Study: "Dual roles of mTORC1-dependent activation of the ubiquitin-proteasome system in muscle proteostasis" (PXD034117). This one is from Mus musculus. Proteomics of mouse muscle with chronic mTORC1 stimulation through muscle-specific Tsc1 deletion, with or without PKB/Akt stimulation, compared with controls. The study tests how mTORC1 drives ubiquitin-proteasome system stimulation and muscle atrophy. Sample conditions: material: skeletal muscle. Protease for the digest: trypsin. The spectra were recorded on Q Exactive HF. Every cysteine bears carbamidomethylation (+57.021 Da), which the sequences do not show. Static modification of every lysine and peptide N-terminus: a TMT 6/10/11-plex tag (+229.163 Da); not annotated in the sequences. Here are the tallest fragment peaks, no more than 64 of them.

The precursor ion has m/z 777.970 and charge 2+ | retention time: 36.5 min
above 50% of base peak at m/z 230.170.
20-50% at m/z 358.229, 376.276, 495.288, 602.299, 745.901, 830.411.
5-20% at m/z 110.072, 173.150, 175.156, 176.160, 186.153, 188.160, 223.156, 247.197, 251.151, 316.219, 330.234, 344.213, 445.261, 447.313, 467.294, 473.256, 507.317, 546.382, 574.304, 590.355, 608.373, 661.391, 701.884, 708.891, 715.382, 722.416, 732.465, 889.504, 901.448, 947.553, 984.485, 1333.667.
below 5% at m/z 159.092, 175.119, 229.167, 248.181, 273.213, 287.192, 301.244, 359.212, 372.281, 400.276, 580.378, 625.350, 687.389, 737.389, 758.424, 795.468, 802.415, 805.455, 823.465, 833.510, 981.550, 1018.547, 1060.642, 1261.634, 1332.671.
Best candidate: QHINTWVAK
Assignment confidence: 90%
Monoisotopic mass: 1553.9084 Da | Explained intensity: 48% | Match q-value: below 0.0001 | Measured neutral mass: 1553.925 Da | Order not shown by the fragments: none
Ions assigned:
- 376.276: y1
- 447.313: y2
- 546.382: y3
- 732.465: y4
- 833.510: y5
- 947.553: y6
- 1060.642: y7
- 358.229: b1
- 495.288: b2
- 608.373: b3
- 722.416: b4
- 823.465: b5
- 805.455: b5-H2O
- 330.234: a1
- 467.294: a2
- 580.378: a3
- 795.468: a5
- 110.072: immonium H
- 159.092: immonium W
- 230.170: intact tag
Apparently also in the isolation window: NEELDAM[Oxidation]MK/2 at m/z 777.90, with b2 473.256, y2 507.317, b3 602.299, b4 715.382, b5 830.411, b6 901.448